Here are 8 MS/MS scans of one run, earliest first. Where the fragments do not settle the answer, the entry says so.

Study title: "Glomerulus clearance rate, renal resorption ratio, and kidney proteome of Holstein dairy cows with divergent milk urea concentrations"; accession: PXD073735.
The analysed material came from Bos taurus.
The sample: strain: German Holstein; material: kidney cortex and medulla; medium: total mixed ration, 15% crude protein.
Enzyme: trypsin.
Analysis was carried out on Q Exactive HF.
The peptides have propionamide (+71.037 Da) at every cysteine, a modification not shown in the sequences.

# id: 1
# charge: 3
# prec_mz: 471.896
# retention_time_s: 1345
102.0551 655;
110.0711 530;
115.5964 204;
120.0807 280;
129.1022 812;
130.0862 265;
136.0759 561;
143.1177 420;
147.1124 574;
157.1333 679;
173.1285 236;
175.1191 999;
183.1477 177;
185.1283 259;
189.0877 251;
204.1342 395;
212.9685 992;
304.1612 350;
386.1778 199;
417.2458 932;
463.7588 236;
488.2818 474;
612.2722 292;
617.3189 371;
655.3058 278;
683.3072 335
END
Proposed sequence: (+27.99)-NSRPEANEALER
Reliability: fairly high
Runners-up: n/a
Intensity explained: 39%
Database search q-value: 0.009
Annotated peaks: 175.1191 = y_1 | 417.2458 = y_3 | 102.0551 = immonium E | 488.2818 = y_4 | 617.3189 = y_5 | 304.1612 = y_2 | 683.3072 = b_6 | 612.2722 = b_5 | 386.1778 = b_3

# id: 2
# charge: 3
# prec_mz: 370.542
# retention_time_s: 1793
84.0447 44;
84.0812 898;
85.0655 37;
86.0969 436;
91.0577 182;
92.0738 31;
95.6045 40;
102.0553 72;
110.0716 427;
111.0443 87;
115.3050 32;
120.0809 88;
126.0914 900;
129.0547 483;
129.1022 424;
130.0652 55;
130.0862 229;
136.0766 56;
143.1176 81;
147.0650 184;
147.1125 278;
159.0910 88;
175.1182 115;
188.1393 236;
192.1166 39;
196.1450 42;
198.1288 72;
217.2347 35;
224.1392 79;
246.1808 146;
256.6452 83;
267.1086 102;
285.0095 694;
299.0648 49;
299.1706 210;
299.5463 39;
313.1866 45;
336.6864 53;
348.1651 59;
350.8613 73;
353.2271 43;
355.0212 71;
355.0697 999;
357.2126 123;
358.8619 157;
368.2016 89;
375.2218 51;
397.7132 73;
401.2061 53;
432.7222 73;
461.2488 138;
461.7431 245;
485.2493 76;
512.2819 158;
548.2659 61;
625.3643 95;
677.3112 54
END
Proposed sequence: K(+42.01)QWLHEVK
Reliability: fairly high
Runners-up: n/a
Intensity explained: 55%
Annotated peaks: 126.0914 = immonium K(ac)-NH3 | 84.0812 = immonium K-NH3 | 86.0969 = immonium L/I | 110.0716 = immonium H | 129.1022 = y_1-H2O | 147.1125 = y_1 | 461.7431 = y_7-NH3 2+ | 130.0862 = y_1-NH3 | 299.1706 = b_2 | 512.2819 = y_4 | 246.1808 = y_2 | 461.2488 = y_7-H2O 2+ | 357.2126 = y_3-H2O | 625.3643 = y_5 | 368.2016 = b_5 2+ | 159.0910 = immonium W | 256.6452 = y_4 2+ | 143.1176 = a_1 | 485.2493 = b_3 | 432.7222 = b_6 2+ | 397.7132 = y_6-NH3 2+ | 102.0553 = immonium E | 375.2218 = y_3 | 313.1866 = y_5 2+ | 84.0447 = immonium E-H2O

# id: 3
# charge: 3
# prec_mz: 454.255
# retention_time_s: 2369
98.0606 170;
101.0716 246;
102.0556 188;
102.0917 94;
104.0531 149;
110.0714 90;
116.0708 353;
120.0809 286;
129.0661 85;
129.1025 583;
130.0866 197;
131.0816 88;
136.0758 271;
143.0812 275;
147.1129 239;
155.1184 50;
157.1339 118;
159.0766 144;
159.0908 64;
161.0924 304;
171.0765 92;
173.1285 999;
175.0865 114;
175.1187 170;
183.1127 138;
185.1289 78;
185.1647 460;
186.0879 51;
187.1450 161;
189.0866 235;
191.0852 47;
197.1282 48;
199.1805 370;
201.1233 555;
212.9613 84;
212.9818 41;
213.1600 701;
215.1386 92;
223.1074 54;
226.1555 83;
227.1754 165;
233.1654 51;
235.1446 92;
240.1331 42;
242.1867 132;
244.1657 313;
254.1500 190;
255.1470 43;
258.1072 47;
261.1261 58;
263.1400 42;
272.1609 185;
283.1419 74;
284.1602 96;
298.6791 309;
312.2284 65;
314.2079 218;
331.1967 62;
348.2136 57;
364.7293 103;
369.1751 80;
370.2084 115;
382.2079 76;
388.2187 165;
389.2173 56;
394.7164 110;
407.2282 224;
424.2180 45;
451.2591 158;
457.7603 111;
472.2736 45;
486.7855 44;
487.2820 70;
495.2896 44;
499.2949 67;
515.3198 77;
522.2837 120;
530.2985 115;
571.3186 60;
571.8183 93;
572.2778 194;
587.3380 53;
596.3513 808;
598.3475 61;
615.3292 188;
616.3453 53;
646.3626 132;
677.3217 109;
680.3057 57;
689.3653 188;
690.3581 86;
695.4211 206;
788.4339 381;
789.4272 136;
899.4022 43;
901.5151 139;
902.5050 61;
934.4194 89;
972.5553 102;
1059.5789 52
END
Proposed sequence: STLSALVN(-17.03)GKPYK
Reliability: medium
Runners-up: n/a
Annotated peaks: 129.1025 = y_1-H2O | 788.4339 = y_7 | 161.0924 = a_2 | 136.0758 = immonium Y | 147.1129 = y_1 | 189.0866 = b_2 | 407.2282 = y_3 | 130.0866 = y_1-NH3 | 689.3653 = y_6 | 451.2591 = y_8 2+ | 901.5151 = y_8 | 530.2985 = y_10 2+ | 394.7164 = y_7 2+ | 972.5553 = y_9 | 284.1602 = b_3-H2O | 171.0765 = b_2-H2O | 389.2173 = y_3-H2O | 1059.5789 = y_10 | 486.7855 = y_9 2+

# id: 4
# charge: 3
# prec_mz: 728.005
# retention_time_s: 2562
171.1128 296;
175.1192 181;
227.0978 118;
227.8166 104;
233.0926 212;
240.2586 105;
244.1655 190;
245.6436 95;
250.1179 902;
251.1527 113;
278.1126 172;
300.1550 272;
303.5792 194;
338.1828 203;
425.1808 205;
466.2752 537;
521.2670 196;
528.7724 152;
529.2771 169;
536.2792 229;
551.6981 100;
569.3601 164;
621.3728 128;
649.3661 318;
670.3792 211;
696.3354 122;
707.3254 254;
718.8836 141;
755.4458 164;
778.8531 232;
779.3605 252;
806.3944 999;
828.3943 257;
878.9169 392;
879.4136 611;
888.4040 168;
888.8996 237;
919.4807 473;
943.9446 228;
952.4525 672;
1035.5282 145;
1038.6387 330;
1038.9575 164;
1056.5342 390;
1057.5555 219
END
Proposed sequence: NYFTVAQNERFDDDYRK selected as M+1
Reliability: fairly high
Runners-up: n/a
Intensity explained: 46%
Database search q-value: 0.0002
Annotated peaks: 806.3944 = b_7-H2O | 250.1179 = a_2 | 952.4525 = y_15 2+ | 879.4136 = y_14 2+ 13C | 466.2752 = y_3 | 878.9169 = y_14 2+ | 828.3943 = y_13 2+ | 779.3605 = y_12 2+ 13C | 778.8531 = y_12 2+ | 943.9446 = y_15-NH3 2+ | 425.1808 = b_3 | 278.1126 = b_2 | 696.3354 = b_6

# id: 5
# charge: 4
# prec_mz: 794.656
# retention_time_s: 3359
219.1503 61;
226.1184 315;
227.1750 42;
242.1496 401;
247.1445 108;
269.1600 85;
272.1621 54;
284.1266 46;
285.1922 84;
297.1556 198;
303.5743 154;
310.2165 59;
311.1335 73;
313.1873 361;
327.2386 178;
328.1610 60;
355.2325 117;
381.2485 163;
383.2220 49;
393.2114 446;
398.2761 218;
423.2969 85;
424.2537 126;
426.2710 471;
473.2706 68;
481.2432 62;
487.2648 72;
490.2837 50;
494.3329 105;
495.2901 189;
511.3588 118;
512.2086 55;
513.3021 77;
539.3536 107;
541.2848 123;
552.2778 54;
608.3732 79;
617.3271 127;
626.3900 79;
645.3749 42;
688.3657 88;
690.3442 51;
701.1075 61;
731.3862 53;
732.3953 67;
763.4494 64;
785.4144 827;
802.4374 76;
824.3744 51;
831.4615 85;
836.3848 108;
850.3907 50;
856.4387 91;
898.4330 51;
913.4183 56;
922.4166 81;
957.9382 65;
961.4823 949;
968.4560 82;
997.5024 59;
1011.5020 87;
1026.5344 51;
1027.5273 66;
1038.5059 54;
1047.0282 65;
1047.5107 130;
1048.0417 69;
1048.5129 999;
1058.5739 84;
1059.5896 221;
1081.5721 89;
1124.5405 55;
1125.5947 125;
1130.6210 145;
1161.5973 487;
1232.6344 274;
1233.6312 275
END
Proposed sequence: FVFFDKELVKEPQGNDGAAPGAAPASGPAASK selected as M+2
Reliability: fairly high
Runners-up: n/a
Intensity explained: 27%
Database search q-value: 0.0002
Annotated peaks: 785.4144 = y_9 | 393.2114 = y_9 2+ | 226.1184 = int. APG | 297.1556 = int. GAAP | 617.3271 = y_7 | 1125.5947 = b_9 | 541.2848 = b_4 | 247.1445 = b_2 | 856.4387 = y_10 | 1081.5721 = y_13 | 688.3657 = y_8 | 1011.5020 = b_18 2+ | 473.2706 = y_5 | 1047.0282 = b_19 2+ | 481.2432 = int. PASGPA | 219.1503 = a_2 | 512.2086 = int. PQGND | 1038.5059 = b_19-NH3 2+ | 731.3862 = b_12-H2O 2+ | 1026.5344 = b_8

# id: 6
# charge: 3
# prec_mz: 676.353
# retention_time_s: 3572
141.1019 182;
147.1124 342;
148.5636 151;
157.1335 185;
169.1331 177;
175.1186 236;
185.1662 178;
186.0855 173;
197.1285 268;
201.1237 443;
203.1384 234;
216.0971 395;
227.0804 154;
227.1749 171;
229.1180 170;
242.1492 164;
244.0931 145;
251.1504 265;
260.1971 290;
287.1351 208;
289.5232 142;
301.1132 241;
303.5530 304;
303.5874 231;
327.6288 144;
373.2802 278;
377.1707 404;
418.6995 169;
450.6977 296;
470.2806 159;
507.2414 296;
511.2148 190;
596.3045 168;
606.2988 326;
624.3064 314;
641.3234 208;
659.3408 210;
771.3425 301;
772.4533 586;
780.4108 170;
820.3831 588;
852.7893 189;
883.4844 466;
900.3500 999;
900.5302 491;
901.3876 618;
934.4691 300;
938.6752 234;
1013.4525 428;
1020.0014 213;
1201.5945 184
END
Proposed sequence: HLQGSTM(+15.99)ELLQ(+0.98)DANVIIK
Reliability: medium
Runners-up: HLQGSTM(+15.99)ELLQDANVIIK selected as M+1, very low
Deamidation and a 13C precursor both add about 1 Da.
Annotated peaks (best match): 772.4533 = y_7 | 883.4844 = y_8-H2O | 1013.4525 = b_9 | 377.1707 = b_7-H2O 2+ | 147.1124 = y_1 | 606.2988 = b_6-H2O | 624.3064 = b_6 | 771.3425 = b_7 | 507.2414 = b_9 2+ | 450.6977 = b_8 2+ | 260.1971 = y_2 | 373.2802 = y_3 | 251.1504 = b_2 | 301.1132 = int. DAN

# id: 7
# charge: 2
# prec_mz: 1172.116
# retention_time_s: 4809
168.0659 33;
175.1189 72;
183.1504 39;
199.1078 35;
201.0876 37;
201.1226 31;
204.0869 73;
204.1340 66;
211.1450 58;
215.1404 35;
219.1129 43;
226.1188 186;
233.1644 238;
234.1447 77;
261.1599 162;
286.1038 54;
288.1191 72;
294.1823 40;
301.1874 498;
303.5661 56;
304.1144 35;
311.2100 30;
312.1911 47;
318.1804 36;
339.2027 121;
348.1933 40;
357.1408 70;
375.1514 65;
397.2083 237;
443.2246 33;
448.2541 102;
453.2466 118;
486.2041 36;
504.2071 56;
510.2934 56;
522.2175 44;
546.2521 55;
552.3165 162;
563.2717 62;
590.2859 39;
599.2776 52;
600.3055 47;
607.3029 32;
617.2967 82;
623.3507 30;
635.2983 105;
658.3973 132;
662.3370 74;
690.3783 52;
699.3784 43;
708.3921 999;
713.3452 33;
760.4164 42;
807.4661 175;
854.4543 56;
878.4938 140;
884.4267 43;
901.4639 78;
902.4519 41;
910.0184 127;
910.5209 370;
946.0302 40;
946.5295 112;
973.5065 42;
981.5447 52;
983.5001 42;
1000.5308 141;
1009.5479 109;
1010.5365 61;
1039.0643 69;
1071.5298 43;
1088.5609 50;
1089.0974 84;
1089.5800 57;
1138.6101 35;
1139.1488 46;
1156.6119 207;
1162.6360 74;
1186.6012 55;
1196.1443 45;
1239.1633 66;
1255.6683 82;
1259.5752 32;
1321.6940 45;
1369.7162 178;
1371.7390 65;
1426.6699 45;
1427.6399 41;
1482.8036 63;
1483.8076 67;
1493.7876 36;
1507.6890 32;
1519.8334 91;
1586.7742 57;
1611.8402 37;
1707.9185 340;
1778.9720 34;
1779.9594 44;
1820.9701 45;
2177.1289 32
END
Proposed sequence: FLSSEAPQINVFMAVPTIYSK selected as M+1
Reliability: high
Runners-up: n/a
Intensity explained: 55%
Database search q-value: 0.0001
Annotated peaks: 708.3921 = y_6 | 1707.9185 = y_15 | 233.1644 = a_2 | 397.2083 = y_3 | 1156.6119 = y_10 | 226.1188 = int. PQ | 1369.7162 = y_12 | 807.4661 = y_7 | 552.3165 = int. PQINV | 261.1599 = b_2 | 878.4938 = y_8 | 339.2027 = int. PQI | 453.2466 = int. PQIN | 1009.5479 = y_9 | 635.2983 = b_6 | 1255.6683 = y_11 | 617.2967 = b_6-H2O | 234.1447 = y_2 | 288.1191 = int. SEA | 1483.8076 = y_13 13C | 375.1514 = int. SSEA | 1482.8036 = y_13 | 1089.5800 = y_20-NH3 2+ | 510.2934 = y_4 | 854.4543 = y_15 2+ | 546.2521 = b_5-H2O | 1186.6012 = b_11 | 286.1038 = int. SSE-H2O | 690.3783 = y_6-H2O | 312.1911 = int. PTI | 699.3784 = int. PQINVF | 973.5065 = b_9 | 348.1933 = b_3 | 294.1823 = int. PTI-H2O | 201.0876 = int. EA | 215.1404 = int. TI | 304.1144 = int. SSE | 1138.6101 = y_10-H2O | 199.1078 = int. PT | 1778.9720 = y_16 | 2177.1289 = y_20-H2O | 201.1226 = int. LS

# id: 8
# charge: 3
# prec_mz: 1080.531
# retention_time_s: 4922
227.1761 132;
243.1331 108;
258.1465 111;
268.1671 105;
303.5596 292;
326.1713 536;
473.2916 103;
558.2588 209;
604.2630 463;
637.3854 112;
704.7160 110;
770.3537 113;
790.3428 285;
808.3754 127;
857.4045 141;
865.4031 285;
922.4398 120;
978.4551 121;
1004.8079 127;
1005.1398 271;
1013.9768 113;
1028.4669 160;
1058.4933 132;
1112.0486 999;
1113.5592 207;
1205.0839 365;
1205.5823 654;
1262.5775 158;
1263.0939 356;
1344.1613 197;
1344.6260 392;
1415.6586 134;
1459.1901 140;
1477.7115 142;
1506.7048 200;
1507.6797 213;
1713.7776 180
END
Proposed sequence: LLPDIYDWPVALENWEQKYGSSWTAEK selected as M+1
Reliability: fairly high
Runners-up: n/a
Intensity explained: 67%
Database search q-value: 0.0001
Annotated peaks: 1112.0486 = y_19 2+ | 1205.5823 = y_20 2+ 13C | 326.1713 = int. LPD | 604.2630 = int. PDIYD | 1205.0839 = y_20 2+ | 790.3428 = int. PDIYDW | 865.4031 = y_8 | 1005.1398 = y_25 3+ 13C | 1113.5592 = b_9 | 1506.7048 = y_25 2+ | 1713.7776 = y_14 | 1028.4669 = y_9 | 1262.5775 = y_21 2+ | 857.4045 = y_14 2+ | 227.1761 = b_2 | 808.3754 = y_7 | 1004.8079 = y_25 3+ | 978.4551 = y_16 2+ | 1013.9768 = y_17 2+ | 258.1465 = y_2-H2O | 268.1671 = int. PVA